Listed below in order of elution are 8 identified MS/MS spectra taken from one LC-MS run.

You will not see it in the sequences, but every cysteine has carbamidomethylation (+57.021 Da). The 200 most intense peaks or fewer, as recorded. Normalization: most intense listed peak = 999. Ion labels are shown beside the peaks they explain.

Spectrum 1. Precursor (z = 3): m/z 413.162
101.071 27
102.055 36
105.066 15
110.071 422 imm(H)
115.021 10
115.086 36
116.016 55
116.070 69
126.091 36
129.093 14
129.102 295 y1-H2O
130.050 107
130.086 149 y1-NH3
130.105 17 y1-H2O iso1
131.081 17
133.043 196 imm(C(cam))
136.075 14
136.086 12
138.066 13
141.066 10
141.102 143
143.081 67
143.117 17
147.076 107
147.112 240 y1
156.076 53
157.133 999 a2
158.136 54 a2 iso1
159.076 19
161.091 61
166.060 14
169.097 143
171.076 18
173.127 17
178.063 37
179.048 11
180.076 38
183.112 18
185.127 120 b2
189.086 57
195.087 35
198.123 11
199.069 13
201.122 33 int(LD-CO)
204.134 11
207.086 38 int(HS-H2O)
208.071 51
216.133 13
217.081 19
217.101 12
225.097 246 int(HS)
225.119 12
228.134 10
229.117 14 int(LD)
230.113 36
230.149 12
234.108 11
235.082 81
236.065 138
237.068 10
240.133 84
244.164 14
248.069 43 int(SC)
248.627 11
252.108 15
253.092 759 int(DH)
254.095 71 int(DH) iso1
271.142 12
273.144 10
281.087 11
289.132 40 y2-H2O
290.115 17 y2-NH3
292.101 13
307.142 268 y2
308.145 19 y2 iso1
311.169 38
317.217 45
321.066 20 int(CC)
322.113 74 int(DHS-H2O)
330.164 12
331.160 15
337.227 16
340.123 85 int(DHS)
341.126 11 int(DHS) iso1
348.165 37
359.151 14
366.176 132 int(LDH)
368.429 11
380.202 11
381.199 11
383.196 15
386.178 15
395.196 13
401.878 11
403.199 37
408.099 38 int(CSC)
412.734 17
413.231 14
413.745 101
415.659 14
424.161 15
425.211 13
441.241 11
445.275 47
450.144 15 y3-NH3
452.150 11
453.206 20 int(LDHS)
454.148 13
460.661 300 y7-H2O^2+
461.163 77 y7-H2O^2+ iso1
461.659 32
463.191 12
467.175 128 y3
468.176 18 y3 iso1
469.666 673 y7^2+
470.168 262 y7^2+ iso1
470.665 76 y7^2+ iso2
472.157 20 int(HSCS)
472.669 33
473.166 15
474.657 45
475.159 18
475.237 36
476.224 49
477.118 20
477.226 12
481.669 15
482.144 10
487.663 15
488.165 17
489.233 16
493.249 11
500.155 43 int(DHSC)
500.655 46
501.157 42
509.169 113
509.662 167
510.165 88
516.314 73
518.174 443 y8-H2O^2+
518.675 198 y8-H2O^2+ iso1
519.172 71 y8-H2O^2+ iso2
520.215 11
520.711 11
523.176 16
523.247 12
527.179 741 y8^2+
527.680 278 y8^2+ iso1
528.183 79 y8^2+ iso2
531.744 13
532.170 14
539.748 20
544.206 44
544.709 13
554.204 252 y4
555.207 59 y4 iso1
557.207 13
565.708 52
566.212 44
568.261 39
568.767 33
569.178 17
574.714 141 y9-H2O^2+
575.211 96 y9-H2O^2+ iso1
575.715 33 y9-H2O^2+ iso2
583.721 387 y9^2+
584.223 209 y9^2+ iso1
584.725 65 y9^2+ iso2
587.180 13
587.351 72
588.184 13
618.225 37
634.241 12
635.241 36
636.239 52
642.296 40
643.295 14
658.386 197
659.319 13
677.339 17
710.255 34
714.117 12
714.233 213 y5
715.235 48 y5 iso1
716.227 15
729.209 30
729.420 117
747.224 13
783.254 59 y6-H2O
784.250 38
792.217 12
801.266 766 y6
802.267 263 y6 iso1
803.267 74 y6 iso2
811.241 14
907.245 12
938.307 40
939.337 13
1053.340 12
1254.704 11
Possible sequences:
1. ALDHSCSCCK (confidence 0.99)
Share of listed intensity explained: 70%
Cleavages seen: 9 of 9

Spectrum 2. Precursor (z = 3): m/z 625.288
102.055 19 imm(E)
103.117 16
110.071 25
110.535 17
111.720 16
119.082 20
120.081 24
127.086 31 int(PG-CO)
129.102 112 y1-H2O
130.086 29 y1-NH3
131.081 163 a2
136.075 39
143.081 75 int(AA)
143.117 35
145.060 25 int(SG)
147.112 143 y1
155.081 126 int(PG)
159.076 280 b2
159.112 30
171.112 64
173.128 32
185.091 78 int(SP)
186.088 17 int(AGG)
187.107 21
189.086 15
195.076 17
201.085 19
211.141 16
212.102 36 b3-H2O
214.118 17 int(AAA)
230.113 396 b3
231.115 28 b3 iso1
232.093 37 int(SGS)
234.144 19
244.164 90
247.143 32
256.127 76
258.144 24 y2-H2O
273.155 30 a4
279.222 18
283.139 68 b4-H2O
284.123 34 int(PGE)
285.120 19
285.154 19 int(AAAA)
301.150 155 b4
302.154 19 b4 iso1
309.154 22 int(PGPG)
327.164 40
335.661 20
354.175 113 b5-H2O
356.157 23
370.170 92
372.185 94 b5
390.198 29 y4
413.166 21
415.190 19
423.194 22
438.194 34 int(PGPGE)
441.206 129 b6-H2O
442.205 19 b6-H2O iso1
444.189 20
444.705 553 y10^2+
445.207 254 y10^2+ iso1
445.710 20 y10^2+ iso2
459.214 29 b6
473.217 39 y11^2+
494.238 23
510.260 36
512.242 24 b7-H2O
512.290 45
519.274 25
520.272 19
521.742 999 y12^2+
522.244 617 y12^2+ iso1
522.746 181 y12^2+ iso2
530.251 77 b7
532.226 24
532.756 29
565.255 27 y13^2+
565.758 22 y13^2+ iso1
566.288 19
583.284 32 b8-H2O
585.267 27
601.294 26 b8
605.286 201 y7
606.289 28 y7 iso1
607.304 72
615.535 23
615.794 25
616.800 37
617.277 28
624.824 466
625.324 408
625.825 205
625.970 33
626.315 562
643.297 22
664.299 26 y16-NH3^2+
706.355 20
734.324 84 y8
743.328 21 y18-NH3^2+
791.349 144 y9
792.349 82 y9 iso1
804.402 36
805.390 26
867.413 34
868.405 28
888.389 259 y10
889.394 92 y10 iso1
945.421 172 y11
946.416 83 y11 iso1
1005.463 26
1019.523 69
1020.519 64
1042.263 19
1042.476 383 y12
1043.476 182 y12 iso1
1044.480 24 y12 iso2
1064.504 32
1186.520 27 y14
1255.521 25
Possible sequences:
1. SAAAASAASGSPGPGEGSAGGEK (confidence 0.99)
Share of listed intensity explained: 67%
Cleavages seen: 17 of 22

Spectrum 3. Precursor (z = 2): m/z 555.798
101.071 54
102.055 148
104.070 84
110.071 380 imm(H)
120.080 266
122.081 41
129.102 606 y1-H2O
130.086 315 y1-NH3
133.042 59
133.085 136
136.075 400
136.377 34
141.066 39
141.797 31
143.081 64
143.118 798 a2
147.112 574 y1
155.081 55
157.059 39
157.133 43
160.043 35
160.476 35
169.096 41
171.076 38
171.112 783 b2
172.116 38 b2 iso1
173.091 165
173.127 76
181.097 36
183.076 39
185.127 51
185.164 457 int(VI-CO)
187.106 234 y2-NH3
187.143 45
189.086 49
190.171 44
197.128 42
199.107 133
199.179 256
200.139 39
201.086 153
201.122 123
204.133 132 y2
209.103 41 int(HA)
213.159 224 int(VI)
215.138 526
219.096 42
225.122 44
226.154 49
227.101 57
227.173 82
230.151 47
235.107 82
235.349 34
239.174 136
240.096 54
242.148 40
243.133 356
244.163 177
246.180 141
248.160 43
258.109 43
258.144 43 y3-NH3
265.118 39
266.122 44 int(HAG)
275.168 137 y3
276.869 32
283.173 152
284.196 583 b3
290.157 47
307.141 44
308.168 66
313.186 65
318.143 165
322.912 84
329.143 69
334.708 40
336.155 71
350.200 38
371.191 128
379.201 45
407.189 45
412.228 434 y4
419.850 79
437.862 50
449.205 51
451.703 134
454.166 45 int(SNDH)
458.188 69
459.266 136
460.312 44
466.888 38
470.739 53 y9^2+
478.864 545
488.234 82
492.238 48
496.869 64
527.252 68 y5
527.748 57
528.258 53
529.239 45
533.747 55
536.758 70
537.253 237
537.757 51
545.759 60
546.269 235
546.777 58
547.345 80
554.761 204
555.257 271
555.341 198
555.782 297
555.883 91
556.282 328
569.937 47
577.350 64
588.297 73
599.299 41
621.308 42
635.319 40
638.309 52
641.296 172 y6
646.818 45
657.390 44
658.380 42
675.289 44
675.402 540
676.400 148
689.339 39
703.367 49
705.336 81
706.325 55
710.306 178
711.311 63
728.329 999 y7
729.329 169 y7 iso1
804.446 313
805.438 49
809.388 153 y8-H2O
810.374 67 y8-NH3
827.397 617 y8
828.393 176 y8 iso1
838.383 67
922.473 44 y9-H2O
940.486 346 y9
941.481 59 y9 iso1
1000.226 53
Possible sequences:
1. AVIVSNDHAGK (confidence 0.99)
Share of listed intensity explained: 43%
Cleavages seen: 9 of 10

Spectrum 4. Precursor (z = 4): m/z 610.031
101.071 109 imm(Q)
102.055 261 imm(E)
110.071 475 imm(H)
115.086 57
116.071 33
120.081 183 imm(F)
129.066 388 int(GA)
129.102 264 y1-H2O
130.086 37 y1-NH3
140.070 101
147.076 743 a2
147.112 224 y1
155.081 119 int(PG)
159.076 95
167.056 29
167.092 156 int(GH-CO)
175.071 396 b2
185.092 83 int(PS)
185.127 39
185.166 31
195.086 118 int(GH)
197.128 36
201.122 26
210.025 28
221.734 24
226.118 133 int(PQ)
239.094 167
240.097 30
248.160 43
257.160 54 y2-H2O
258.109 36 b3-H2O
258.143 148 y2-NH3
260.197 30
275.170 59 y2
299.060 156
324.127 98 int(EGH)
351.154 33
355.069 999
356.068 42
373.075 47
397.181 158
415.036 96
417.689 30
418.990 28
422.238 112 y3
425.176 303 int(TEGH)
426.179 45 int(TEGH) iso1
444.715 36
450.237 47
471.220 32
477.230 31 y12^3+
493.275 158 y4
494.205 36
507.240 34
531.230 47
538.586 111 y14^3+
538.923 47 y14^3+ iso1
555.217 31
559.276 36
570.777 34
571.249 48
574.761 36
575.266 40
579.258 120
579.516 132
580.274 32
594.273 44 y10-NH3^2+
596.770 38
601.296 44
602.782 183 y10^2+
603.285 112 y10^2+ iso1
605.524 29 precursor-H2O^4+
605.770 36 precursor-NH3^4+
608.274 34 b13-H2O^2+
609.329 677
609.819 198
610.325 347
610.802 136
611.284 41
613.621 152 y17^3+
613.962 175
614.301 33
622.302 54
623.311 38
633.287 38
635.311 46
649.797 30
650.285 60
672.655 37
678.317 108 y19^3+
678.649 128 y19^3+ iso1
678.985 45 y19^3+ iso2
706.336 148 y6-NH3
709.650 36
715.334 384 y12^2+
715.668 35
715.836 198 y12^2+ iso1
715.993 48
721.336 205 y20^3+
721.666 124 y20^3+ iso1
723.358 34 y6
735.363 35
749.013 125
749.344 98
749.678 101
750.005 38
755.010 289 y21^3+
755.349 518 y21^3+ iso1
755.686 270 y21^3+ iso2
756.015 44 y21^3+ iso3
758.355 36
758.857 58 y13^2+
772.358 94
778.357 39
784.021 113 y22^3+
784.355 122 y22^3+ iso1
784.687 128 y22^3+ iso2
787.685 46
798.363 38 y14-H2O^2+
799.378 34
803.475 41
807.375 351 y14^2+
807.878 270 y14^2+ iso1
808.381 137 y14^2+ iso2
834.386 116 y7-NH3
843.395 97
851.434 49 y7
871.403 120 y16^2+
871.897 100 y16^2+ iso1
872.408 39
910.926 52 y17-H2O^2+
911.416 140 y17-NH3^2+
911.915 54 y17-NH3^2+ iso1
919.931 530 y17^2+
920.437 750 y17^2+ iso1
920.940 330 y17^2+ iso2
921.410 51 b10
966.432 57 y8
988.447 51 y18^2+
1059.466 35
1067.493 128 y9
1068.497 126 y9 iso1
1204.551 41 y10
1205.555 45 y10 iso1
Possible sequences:
1. SSTEGHPGAPSPQHTDQTEAFQK (confidence 0.99)
Share of listed intensity explained: 66%
Cleavages seen: 19 of 22

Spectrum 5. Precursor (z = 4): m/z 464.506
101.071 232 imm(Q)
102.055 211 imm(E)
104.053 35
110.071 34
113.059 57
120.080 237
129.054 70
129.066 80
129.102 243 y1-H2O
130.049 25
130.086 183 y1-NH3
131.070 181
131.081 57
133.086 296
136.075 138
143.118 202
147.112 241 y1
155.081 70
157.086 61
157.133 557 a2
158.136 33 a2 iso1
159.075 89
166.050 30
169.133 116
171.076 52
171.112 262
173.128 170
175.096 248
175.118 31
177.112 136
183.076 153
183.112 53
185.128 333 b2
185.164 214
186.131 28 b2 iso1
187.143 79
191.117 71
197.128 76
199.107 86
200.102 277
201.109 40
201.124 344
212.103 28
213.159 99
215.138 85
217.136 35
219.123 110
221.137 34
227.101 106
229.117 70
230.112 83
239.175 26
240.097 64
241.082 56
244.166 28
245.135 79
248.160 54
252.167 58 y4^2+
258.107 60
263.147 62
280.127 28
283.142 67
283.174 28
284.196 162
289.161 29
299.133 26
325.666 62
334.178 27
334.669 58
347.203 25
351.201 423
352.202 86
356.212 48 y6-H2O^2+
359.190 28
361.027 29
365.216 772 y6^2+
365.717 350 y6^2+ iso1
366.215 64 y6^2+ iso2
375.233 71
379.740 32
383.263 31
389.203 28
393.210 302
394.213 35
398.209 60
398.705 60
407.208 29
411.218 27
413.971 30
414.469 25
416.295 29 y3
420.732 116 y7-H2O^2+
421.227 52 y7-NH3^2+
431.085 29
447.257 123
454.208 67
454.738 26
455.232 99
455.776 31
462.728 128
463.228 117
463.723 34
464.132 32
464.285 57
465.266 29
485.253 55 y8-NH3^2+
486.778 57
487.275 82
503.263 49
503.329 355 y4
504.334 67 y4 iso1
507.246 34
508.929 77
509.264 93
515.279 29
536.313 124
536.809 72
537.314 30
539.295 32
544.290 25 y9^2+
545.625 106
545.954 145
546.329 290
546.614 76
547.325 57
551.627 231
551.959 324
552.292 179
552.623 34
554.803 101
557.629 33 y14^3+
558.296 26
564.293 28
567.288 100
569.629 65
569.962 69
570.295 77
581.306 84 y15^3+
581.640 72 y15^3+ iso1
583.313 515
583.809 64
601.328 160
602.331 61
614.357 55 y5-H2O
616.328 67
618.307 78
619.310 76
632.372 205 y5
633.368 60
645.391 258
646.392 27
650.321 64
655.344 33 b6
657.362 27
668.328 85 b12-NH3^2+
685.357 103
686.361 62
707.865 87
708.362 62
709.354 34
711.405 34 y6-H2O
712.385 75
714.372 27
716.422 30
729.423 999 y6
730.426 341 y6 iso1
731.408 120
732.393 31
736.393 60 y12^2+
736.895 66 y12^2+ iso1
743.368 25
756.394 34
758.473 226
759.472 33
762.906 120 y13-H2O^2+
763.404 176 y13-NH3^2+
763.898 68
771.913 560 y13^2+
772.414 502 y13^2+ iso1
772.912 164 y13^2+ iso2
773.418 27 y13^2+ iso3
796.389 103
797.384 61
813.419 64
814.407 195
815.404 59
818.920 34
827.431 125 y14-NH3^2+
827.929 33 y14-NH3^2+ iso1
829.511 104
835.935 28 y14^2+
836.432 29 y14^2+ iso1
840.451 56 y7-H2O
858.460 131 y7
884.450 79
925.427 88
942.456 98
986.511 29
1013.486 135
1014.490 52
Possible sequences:
1. IAQADRLTQEPESIRK (confidence 0.99)
Share of listed intensity explained: 37%
Cleavages seen: 12 of 15

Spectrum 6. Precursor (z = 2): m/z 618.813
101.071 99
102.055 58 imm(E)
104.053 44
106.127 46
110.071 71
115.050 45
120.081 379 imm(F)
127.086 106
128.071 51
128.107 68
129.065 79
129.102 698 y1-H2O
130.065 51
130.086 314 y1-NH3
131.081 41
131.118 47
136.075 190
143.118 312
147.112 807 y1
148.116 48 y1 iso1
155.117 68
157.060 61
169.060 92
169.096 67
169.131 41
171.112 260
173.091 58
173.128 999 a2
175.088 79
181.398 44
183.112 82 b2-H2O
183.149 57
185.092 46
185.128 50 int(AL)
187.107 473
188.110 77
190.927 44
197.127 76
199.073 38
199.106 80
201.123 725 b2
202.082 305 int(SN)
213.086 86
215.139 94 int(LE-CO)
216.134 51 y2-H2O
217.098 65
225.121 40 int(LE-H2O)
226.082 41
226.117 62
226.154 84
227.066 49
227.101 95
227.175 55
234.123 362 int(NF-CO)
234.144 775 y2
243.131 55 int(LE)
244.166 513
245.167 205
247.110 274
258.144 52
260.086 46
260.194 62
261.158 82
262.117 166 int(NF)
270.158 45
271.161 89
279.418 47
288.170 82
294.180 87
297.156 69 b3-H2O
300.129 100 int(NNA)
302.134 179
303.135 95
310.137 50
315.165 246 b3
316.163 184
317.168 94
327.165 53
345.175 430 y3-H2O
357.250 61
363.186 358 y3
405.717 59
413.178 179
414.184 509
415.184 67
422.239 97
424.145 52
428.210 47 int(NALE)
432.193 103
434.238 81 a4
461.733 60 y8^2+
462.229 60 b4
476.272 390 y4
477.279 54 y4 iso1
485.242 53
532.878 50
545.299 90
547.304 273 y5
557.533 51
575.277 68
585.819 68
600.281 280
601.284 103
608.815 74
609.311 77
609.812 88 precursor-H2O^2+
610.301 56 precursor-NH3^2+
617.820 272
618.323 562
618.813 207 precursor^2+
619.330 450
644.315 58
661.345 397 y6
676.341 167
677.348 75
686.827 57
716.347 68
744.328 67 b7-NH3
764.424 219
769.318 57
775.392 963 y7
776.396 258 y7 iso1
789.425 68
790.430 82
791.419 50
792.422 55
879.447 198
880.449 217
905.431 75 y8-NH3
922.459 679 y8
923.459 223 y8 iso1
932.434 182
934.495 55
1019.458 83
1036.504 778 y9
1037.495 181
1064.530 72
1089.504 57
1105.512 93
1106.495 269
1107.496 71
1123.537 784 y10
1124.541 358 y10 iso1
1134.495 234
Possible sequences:
1. ISNFNNALESK (confidence 0.99)
Share of listed intensity explained: 53%
Cleavages seen: 10 of 10

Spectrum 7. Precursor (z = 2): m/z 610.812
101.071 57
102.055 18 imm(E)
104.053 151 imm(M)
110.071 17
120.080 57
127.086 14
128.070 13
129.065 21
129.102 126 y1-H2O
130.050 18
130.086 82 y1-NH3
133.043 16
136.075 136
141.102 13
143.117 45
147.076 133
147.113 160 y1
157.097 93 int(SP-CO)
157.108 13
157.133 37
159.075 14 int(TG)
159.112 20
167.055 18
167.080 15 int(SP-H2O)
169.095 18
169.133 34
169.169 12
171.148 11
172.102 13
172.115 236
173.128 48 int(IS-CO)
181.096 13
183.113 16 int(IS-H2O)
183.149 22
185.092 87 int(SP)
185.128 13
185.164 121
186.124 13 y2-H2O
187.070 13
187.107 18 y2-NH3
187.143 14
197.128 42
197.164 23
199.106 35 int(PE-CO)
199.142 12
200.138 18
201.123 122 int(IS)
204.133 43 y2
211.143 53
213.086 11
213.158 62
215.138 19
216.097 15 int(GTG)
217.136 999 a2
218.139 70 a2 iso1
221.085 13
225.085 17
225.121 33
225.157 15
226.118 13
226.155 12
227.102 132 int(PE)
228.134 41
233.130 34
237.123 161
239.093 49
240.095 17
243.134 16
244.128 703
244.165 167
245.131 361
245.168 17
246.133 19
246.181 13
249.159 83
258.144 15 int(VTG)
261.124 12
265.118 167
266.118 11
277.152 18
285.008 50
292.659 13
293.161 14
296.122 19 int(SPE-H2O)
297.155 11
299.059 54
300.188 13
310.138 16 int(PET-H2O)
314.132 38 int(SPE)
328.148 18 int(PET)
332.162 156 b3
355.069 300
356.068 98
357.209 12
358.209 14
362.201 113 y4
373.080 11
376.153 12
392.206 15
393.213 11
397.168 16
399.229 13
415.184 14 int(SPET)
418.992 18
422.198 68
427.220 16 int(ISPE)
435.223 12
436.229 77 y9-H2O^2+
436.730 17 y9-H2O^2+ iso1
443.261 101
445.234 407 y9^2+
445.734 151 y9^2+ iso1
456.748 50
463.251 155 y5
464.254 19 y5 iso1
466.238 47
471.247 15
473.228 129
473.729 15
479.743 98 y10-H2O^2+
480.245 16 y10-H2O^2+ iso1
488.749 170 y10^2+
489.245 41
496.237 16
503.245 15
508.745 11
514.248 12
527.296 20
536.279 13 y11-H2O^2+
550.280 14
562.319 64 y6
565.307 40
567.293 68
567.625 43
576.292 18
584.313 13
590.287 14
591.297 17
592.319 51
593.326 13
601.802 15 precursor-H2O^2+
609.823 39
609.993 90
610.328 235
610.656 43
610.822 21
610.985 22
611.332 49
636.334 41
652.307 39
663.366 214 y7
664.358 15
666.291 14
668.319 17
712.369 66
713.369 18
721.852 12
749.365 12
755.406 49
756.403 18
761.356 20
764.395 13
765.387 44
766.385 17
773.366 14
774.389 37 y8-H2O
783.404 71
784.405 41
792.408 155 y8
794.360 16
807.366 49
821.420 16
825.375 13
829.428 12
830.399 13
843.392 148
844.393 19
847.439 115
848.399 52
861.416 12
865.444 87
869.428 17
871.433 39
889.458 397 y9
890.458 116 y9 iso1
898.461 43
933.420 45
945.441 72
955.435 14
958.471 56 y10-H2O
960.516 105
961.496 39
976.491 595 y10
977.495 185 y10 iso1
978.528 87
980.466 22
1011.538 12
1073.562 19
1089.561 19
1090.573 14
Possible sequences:
1. MISPETVTGTGK (confidence 0.99)
Share of listed intensity explained: 44%
Cleavages seen: 9 of 11

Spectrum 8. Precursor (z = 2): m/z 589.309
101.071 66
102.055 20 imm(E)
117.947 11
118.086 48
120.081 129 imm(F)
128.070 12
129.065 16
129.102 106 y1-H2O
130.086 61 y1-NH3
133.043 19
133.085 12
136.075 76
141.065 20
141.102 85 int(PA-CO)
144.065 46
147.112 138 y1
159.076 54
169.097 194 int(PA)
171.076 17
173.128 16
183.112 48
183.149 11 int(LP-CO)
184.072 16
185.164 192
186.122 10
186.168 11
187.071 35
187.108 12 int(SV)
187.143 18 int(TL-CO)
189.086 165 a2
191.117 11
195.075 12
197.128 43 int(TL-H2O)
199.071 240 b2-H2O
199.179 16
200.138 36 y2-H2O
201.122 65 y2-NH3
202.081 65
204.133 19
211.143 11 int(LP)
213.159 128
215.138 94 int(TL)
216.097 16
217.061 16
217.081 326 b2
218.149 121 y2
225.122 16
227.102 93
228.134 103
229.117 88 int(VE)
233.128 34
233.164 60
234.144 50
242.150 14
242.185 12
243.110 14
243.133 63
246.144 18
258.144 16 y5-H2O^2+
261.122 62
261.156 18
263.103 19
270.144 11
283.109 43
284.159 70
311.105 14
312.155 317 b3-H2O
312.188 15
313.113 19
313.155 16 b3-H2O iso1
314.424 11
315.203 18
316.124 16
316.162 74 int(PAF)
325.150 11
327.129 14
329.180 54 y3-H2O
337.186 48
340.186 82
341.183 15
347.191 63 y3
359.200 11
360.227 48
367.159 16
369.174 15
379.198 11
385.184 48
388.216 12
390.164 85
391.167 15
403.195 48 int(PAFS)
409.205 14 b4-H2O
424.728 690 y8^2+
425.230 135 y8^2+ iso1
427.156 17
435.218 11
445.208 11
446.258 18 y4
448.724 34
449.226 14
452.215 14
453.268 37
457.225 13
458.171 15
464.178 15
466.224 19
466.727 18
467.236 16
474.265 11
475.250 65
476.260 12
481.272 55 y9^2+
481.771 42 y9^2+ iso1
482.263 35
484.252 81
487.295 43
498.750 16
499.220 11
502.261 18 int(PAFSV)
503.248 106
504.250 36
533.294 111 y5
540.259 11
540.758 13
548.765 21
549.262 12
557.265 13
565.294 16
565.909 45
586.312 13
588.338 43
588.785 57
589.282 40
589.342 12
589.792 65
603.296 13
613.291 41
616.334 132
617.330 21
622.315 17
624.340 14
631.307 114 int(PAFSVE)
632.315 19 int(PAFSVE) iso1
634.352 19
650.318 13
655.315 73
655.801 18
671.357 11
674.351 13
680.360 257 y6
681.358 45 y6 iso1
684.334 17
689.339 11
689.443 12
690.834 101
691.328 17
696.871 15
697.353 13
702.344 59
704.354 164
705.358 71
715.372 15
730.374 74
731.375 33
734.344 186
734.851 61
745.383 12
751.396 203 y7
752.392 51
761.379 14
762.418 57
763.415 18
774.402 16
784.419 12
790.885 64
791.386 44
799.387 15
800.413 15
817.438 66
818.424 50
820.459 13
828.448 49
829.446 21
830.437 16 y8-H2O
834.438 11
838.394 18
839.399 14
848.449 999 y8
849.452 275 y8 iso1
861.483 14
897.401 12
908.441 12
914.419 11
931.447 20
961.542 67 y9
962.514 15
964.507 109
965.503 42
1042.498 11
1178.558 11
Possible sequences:
1. DTLPAFSVEAK (confidence 0.99)
Share of listed intensity explained: 52%
Cleavages seen: 9 of 10

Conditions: The sample was taken from Homo sapiens. Fragmentation = HCD.